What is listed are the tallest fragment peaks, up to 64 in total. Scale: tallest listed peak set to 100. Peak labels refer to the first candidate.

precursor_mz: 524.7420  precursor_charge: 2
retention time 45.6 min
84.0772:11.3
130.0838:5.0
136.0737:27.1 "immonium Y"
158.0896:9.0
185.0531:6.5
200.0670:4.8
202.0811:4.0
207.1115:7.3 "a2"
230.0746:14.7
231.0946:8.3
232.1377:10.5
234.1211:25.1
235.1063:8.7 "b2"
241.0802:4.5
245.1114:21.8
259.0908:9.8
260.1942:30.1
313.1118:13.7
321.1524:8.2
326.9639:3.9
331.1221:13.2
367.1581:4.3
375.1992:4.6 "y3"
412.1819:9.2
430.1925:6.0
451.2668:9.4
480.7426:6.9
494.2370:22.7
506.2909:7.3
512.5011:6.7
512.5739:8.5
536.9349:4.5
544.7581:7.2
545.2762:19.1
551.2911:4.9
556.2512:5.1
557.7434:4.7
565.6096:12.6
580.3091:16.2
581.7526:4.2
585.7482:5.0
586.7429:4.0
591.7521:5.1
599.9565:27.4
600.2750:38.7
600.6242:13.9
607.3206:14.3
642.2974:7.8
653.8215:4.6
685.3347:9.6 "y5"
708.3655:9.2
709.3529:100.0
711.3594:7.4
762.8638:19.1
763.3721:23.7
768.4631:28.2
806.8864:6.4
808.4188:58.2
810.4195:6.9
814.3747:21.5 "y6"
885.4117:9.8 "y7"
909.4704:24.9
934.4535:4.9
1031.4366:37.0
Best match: YAEYFAER
Probability: 90%
Other contenders: nothing close
PTMs: none
Calculated mass: 1047.4662 Da
Precursor error: +3.1 ppm
Backbone bonds with an ion: 4 of 7
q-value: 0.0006

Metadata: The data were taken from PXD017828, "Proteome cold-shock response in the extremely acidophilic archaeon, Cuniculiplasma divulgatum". The sample comes from Cuniculiplasma divulgatum. Recorded for this sample: strain: S5 (JCM 30642T); material: cells; medium: modified DSMZ medium 88. The proteins had been digested by trypsin.